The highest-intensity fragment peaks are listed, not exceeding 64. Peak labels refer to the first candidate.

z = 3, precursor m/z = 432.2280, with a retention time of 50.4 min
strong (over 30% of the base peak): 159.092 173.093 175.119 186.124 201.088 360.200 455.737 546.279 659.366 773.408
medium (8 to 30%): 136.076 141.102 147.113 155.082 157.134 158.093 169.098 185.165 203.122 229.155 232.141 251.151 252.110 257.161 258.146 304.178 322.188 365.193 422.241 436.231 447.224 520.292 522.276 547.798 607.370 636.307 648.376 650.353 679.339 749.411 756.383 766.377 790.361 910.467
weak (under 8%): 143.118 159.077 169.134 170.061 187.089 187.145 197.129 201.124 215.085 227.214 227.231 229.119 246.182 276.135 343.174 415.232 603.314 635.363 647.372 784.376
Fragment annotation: y6 773.408; a2 173.093; y7²⁺ 455.737; y4 546.279; y1 175.119; b2 201.088; y5 659.366; y3 360.200; imm(W) 159.092; y7 910.467; internal HN 252.110; internal ALH 322.188; y2 232.141; y7-NH3²⁺ 447.224; internal LH 251.151; y9²⁺ 547.798; b6 636.307; internal ALHN 436.231; y6-NH3 756.383; y1-NH3 158.093; internal LHN 365.193; y10-H2O²⁺ 603.314; y3-NH3 343.174
Proposed sequence: AEALHNIWQGR (confident)
Modifications: none; Molecular formula: C57H87N19O16; Calculated monoisotopic mass: 1293.6578 Da; Mass error: +3.4 ppm; Intensity explained: 59%; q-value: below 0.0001; Neutral mass: 1293.662 Da; Order taken from the database: A1-E2, A3-L4

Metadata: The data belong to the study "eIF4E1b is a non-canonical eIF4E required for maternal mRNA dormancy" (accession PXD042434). The sample originates from Danio rerio. Enzyme: trypsin. Peptide fragmentation: HCD.